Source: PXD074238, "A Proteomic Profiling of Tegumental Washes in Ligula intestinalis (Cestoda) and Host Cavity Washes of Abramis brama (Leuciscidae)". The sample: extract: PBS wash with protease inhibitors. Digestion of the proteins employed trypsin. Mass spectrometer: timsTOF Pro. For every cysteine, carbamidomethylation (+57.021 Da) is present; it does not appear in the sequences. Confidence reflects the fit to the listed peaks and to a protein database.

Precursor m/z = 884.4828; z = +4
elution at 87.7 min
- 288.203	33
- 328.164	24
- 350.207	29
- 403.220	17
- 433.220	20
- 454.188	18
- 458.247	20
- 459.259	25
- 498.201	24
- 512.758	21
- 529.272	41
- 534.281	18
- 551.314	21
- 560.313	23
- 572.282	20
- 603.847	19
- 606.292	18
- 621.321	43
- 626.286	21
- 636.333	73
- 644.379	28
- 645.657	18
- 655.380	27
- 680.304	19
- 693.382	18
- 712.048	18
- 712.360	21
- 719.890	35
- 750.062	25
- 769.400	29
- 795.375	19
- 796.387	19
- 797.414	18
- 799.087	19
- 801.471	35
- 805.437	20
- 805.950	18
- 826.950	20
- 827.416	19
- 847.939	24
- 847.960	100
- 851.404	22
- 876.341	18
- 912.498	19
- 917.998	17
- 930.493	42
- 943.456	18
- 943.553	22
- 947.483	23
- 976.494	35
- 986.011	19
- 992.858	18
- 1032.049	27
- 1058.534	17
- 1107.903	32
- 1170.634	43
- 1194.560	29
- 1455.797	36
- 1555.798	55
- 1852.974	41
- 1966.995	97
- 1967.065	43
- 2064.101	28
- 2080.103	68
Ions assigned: 288.203 -> y2, 454.188 -> int GCHV, 459.259 -> b4, 560.313 -> b5, 603.847 -> y11++, 644.379 -> y6, 655.380 -> b6-H2O, 847.960 -> y16++, 912.498 -> b8-H2O, 917.998 -> y18-H2O++, 930.493 -> b8, 1032.049 -> y20-NH3++, 1455.797 -> b13, 1852.974 -> y18, 1966.995 -> y19, 2080.103 -> y20
Shortlist:
1. LTPFTIQENLNLALNSASAIGCHVVNIGALDLR | 0.90
Mods: only the fixed ones; Chemical formula: C155H256N44O48S; Mass error: +10.1 ppm; Explained intensity: 34%; Cleavages seen: 10 of 32; Observed mass: 3533.902 Da